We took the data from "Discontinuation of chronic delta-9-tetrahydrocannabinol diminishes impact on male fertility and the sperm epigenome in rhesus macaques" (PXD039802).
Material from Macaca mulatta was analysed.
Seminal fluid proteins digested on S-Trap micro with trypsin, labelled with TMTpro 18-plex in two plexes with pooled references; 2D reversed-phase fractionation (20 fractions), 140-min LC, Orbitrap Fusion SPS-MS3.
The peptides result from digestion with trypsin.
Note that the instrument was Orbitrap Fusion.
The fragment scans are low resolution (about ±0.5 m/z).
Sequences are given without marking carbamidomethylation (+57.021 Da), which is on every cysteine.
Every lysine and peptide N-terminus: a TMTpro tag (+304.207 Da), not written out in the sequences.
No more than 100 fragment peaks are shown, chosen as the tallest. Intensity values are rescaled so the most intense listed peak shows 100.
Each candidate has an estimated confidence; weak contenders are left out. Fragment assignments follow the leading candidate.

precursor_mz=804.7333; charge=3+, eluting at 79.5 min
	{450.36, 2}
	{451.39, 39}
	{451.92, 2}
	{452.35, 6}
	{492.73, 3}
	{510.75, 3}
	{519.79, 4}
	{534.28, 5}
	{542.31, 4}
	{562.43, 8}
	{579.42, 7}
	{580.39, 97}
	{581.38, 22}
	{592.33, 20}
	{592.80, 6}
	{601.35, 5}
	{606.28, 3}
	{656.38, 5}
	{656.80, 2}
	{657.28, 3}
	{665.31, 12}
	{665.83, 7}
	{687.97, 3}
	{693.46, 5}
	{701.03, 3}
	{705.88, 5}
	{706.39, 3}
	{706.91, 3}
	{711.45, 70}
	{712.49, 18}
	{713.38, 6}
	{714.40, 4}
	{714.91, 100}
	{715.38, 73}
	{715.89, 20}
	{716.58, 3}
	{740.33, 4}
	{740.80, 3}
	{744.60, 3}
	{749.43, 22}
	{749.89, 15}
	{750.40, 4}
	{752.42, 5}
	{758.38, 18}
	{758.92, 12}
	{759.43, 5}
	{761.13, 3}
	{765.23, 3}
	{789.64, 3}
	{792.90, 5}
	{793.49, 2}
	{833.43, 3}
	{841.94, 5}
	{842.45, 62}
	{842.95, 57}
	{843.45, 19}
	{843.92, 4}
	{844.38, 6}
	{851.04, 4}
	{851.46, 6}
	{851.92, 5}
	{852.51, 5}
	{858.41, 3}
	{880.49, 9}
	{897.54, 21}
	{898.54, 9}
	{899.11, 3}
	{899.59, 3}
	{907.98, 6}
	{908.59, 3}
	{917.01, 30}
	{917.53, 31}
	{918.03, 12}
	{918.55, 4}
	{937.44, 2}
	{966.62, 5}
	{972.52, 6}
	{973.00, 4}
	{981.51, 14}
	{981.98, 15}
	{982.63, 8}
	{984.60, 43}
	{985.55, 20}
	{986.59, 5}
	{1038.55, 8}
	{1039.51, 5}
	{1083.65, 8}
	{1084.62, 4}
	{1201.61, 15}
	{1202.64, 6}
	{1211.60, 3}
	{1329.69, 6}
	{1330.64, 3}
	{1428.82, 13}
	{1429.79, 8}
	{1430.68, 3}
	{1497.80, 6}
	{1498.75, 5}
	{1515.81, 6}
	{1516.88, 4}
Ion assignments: 451.39 = y1 +K, 580.39 = y2 +E, 711.45 = y3 +M, 897.54 = y4 +W, 984.60 = y5 +S, 1083.65 = y6 +V, 1211.60 = y7 +Q, 687.97 = y8(2+) +Y, 752.42 = b4, 880.49 = b5 +Q, 937.44 = b6 +G, 1038.55 = b7 +T, 519.79 = b7(2+), 1201.61 = b8 +Y, 601.35 = b8(2+), 1329.69 = b9 +Q, 665.31 = b9(2+), 1428.82 = b10 +V, 714.91 = b10(2+), 1515.81 = b11 +S, 758.38 = b11(2+), 851.46 = b12(2+) +W, 917.01 = b13(2+) +M, 981.51 = b14(2+) +E, 562.43 = y2-H2O, 693.46 = y3-H2O, 592.33 = b8-H2O(2+), 1497.80 = b11-H2O, 749.43 = b11-H2O(2+), 842.45 = b12-H2O(2+), 581.38 = y2 M+1, 712.49 = y3 M+1, 898.54 = y4 M+1, 985.55 = y5 M+1, 1039.51 = b7 M+1, 1084.62 = y6 M+1, 1202.64 = b8 M+1, 1330.64 = b9 M+1, 1429.79 = b10 M+1, 1516.88 = b11 M+1
Sequences that fit:
  GTCEQGTYQVSWMEK (99%)
Modified residues: only the fixed ones
Precursor mass error: +1.4 ppm
Explained intensity: 62%
Cleavages seen: 11 of 14
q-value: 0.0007